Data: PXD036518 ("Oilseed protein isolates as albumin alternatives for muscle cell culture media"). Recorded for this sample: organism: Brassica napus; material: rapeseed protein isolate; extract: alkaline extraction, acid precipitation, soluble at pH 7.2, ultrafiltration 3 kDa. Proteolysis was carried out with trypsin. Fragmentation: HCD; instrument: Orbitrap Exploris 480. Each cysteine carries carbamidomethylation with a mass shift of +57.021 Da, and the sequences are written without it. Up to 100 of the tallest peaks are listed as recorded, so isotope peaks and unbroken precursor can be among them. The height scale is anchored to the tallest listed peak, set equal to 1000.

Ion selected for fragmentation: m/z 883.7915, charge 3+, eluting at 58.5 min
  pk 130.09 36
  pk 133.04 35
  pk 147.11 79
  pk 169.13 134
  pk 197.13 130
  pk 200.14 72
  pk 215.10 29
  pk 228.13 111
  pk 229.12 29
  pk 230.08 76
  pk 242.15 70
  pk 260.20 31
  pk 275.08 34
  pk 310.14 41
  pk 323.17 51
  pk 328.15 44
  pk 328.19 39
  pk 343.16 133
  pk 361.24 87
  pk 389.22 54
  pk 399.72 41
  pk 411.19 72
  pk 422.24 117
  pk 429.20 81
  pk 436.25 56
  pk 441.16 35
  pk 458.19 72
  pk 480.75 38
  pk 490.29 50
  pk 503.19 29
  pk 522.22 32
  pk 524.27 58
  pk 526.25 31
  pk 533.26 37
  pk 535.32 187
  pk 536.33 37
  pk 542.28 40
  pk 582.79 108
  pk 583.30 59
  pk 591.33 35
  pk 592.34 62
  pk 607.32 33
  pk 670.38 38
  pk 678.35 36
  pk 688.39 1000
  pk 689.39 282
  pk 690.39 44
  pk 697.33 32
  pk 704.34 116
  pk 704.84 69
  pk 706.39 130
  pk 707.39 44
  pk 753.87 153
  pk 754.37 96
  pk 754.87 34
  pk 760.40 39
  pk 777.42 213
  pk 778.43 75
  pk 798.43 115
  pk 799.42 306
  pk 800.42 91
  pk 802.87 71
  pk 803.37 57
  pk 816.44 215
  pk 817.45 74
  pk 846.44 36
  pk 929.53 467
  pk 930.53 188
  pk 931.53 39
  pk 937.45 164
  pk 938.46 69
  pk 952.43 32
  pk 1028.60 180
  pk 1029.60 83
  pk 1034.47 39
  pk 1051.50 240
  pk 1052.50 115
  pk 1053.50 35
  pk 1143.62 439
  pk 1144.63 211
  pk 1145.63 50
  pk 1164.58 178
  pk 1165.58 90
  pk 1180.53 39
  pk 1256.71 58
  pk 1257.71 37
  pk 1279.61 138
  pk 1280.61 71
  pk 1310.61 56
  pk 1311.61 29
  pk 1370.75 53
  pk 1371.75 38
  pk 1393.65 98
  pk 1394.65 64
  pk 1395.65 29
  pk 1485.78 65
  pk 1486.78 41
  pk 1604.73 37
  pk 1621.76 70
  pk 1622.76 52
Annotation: 147.11 y1 +K, 260.20 y2 +I, 361.24 y3 +T, 490.29 y4 +E, 591.33 y5 +T, 688.39 y6 +P, 816.44 y7 +Q, 929.53 y8 +L, 1028.60 y9 +V, 1143.62 y10 +D, 1256.71 y11 +L, 1370.75 y12 +N, 1485.78 y13 +D, 197.13 b2 +VP, 422.24 b4 +PQ, 535.32 b5 +L, 592.34 b6 +G, 706.39 b7 +N, 777.42 b8 +A, 937.45 b9 +C, 1051.50 b10 +N, 1164.58 b11 +L, 1279.61 b12 +D, 1393.65 b13 +N, 1621.76 b15 +LD, 130.09 y1-NH3, 670.38 y6-H2O, 798.43 y7-H2O, 799.42 y7-NH3, 399.72 y7-H2O++, 760.40 b8-NH3, 1034.47 b10-NH3, 1604.73 b15-NH3, 169.13 a2, 200.14 internal NL-CO, 215.10 internal DV, 228.13 internal NL, 229.12 internal LD, 230.08 internal DN, 242.15 internal QL, 275.08 internal CN, 310.14 internal PTE-H2O, 323.17 internal PPQ, 328.15 internal PTE, 328.19 internal LDV, 343.16 internal NLD, 429.20 internal PTET, 436.25 internal PPQL, 458.19 internal DNLD, 503.19 internal CNLD, 542.28 internal PTETI, 607.32 internal PPQLGN, 133.04 immonium C(cam), 536.33 b5 13C, 689.39 y6 13C, 690.39 y6 13C2, 707.39 b7 13C, 778.43 b8 13C, 800.42 y7-NH3 13C, 817.45 y7 13C, 930.53 y8 13C, 931.53 y8 13C2, 938.46 b9 13C, 1029.60 y9 13C, 1052.50 b10 13C, 1053.50 b10 13C2, 1144.63 y10 13C, 1145.63 y10 13C2, 1165.58 b11 13C, 1257.71 y11 13C, 1280.61 b12 13C, 1371.75 y12 13C, 1394.65 b13 13C, 1395.65 b13 13C2, 1486.78 y13 13C, 1622.76 b15 13C
Potential peptides: {"VPPQLGNACNLDNLDVLQPTETIK": 0.35, "VPPQIGNACNLDNLDVLQPTETIK": 0.35, "PVPQLGNACNLDNLDVLQPTETIK": 0.25}
Neutral mass: 2648.353 Da